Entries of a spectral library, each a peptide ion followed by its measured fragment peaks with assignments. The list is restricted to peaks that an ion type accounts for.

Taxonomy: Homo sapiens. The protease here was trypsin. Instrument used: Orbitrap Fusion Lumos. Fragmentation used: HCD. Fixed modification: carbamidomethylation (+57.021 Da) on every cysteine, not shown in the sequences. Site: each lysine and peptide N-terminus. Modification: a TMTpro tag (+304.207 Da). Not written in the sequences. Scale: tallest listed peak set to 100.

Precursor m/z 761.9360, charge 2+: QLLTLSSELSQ
147.077 Th, 69 y1; 216.098 Th, 14 y2-18; 217.082 Th, 46 y2-17; 234.108 Th, 100 y2; 305.214 Th, 13 cleaved tag; 433.273 Th, 42 b1;
546.358 Th, 52 b2; 659.442 Th, 79 b3; 742.478 Th, 45 b4-18; 873.572 Th, 25 b5; 960.604 Th, 27 b6; 1029.626 Th, 12 b7-18;
1176.680 Th, 24 b8
Estimated confidence: 0.99

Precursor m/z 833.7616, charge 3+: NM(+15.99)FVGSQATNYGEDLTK
120.081 Th, 11 imm F; 136.076 Th, 16 imm Y; 273.120 Th, 9 int. GSQ; 305.214 Th, 10 cleaved tag; 419.258 Th, 9 b1; 451.320 Th, 55 y1;
552.368 Th, 100 y2; 566.293 Th, 23 b2; 665.453 Th, 31 y3; 713.363 Th, 39 b3; 748.431 Th, 9 b4-64; 780.478 Th, 26 y4;
812.430 Th, 63 b4; 869.451 Th, 24 b5; 909.522 Th, 15 y5; 956.483 Th, 23 b6; 966.543 Th, 58 y6; 1020.541 Th, 12 b7-64;
1084.541 Th, 22 b7; 1129.604 Th, 14 y7; 1155.579 Th, 13 b8; 1156.583 Th, 15 b8 13C; 1370.673 Th, 9 b10
Estimated confidence: 0.99

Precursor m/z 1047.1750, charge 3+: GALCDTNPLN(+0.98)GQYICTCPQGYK
226.118 Th, 6 int. PQ; 326.171 Th, 20 int. PLN(+0.98); 349.150 Th, 5 int. GQY; 433.273 Th, 10 b2; 448.761 Th, 15 y5^2+; 451.320 Th, 32 y1;
511.250 Th, 16 int. PLN(+0.98)GQ; 546.357 Th, 19 b3; 614.383 Th, 11 y2; 671.405 Th, 31 y3; 674.313 Th, 5 int. PLN(+0.98)GQY; 706.387 Th, 12 b4;
799.464 Th, 7 y4; 821.414 Th, 19 b5; 896.515 Th, 73 y5; 922.462 Th, 15 b6; 1008.510 Th, 9 a7; 1018.494 Th, 7 b7-18;
1036.504 Th, 100 b7; 1056.546 Th, 18 y6; 1157.593 Th, 13 y7; 1246.640 Th, 10 b9; 1317.623 Th, 26 y8; 1361.667 Th, 21 b10;
1418.684 Th, 5 b11; 1430.707 Th, 11 y9; 1546.747 Th, 9 b12; 1709.811 Th, 6 b13
Estimated confidence: 0.99

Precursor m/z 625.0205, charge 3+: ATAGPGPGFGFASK
120.081 Th, 40 imm F; 451.320 Th, 29 y1; 477.299 Th, 13 b2; 538.353 Th, 71 y2; 548.337 Th, 29 b3; 605.358 Th, 78 b4;
609.390 Th, 62 y3; 756.458 Th, 22 y4; 759.432 Th, 100 b6; 813.479 Th, 46 y5; 913.507 Th, 31 b8
Estimated confidence: 0.99

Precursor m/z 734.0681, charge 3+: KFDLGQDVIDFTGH
110.071 Th, 42 imm H; 120.081 Th, 12 imm F; 156.077 Th, 100 y1; 195.088 Th, 11 y2-18; 213.098 Th, 69 y2; 314.146 Th, 26 y3;
369.263 Th, 6 b1^2+; 461.215 Th, 19 y4; 500.310 Th, 39 b3^2+; 556.852 Th, 17 b4^2+; 576.241 Th, 17 y5; 585.363 Th, 9 b5^2+;
649.393 Th, 11 b6^2+; 689.325 Th, 8 y6; 706.906 Th, 86 b7^2+; 756.440 Th, 46 b8^2+; 812.982 Th, 15 b9^2+; 861.987 Th, 6 b10-17^2+;
870.495 Th, 51 b10^2+; 870.997 Th, 83 b10^2+ 13C; 986.049 Th, 7 b12-17^2+
Estimated confidence: 0.99